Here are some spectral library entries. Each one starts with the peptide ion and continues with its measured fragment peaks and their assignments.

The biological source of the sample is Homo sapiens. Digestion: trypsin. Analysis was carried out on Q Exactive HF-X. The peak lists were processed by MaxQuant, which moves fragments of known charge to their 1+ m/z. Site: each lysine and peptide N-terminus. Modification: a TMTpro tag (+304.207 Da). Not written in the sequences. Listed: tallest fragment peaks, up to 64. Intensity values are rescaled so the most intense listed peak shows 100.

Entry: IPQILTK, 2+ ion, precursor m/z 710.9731
110.0718	7	?
115.0870	4	?
120.0811	4	?
136.0758	4	?
173.1499	2	?
175.1192	6	?
179.1701	2	?
198.1238	3	internal-PQ-CO
226.1189	28	internal-PQ
230.1705	14	?
232.1772	3	?
233.1802	6	?
248.1942	3	?
250.2008	2	?
304.2302	7	?
305.2143	45	cleaved tag
311.2083	2	?
323.2250	8	?
339.2030	20	internal-PQI
388.2906	5	?
390.3040	64	a(1)
392.2477	1	?
417.2969	2	?
418.2993	100	b(1)
420.2420	2	?
424.2922	2	?
451.3207	24	y(1)
452.2872	6	internal-PQIL
531.3827	1	?
533.3248	2	?
534.3578	2	y(2)-H2O
535.3241	1	?
552.3688	27	y(2)
628.3425	5	?
643.4108	9	b(3)
647.4430	1	y(3)-H2O
665.4529	25	y(3)
699.4400	3	?
728.5019	2	a(4)
756.4972	6	b(4)
771.4758	2	?
774.4852	2	?
778.5369	13	y(4)
842.5137	3	?
843.5122	6	?
846.5240	4	?
848.5292	6	?
869.5790	3	b(5)
874.4459	2	?
889.5703	2	y(5)-NH3
906.5966	3	y(5)
968.6108	2	?
985.6370	3	y(6)-H2O
1000.5985	3	?
1003.6487	61	y(6)
1071.6375	4	?
1185.6779	3	?
1259.8029	10	?
1264.8198	14	?
1268.7159	3	?
1286.7252	4	?
1357.7964	1	?
1385.7900	1	?
1420.9417	9	prec
Probability correct: 99%

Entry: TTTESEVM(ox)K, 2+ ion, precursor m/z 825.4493
173.1496	5	?
230.1703	39	?
232.1771	5	?
233.1799	14	?
276.2160	8	?
305.2141	29	cleaved tag
348.2562	3	?
362.2358	7	?
376.2877	5	?
378.2670	6	a(1)
388.2880	10	?
406.2623	30	b(1)
451.3203	43	y(1)
507.3100	7	b(2)
534.3225	7	?
534.3582	24	y(2)-CH4SO
566.3478	11	?
598.3565	7	y(2)
608.3586	9	b(3)
633.4268	12	y(3)-CH4SO
663.3646	10	?
695.3903	8	?
697.4243	4	y(3)
737.4009	19	b(4)
762.4703	6	y(4)-CH4SO
764.4115	4	?
792.4070	14	?
849.5006	13	y(5)-CH4SO
858.4541	12	?
913.5001	4	y(5)
925.4814	8	a(6)
927.4749	3	?
935.4655	7	b(6)-H2O
953.4758	37	b(6)
955.4716	10	?
978.5444	4	y(6)-CH4SO
987.4963	5	?
1024.5499	19	a(7)
1052.5438	28	b(7)
1079.5916	5	y(7)-CH4SO
1084.5134	10	?
1116.5446	4	?
1135.5820	10	b(8)-CH4SO
1180.6384	8	y(8)-CH4SO
1199.5345	13	?
1217.5507	4	?
1281.6876	5	?
1345.6461	5	?
1353.7224	3	?
1356.7329	6	?
1407.7426	6	?
1412.7612	8	?
1420.6938	4	?
1424.7572	53	?
1429.7720	70	?
1476.7191	10	?
1488.7249	24	?
1491.7449	7	?
1493.7329	46	?
1541.8676	3	?
1567.8835	7	?
1585.8958	100	?
1634.8687	4	?
1649.8630	34	?
Probability correct: 99%